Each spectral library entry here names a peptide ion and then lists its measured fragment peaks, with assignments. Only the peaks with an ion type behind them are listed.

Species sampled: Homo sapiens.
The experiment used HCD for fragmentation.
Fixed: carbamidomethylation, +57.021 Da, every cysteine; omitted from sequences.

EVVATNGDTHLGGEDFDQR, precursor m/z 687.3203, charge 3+
110.072;5 Imm-H,143.119;3 internal-VA-CO,145.098;3 internal-AT-CO,171.114;12 internal-VA,173.093;4 internal-AT,175.120;9 y1,201.125;93 a2,211.109;6 b2-H2O,
229.120;60 b2,239.115;5 internal-TH,286.153;3 y2-NH3,303.180;100 y2,310.178;39 b3-H2O,328.189;15 b3,381.216;11 b4-H2O,399.231;3 b4,
418.211;3 y3,482.262;4 b5-H2O,565.276;21 y4,587.269;4 y10(2+),637.798;20 y11(2+),680.296;6 y5,723.822;19 y13(2+),780.840;22 y14(2+),
781.345;25 y14(2+) M+1,822.349;5 y15-H2O(2+),822.857;16 y15-NH3(2+),831.368;48 y15(2+),857.884;6 y16-H2O(2+),858.375;20 y16-NH3(2+),866.366;14 y7,866.885;55 y16(2+),
867.387;72 y16(2+) M+1,916.423;38 y17(2+),923.389;75 y8,1036.475;31 y9,1173.538;12 y10
ID confidence: high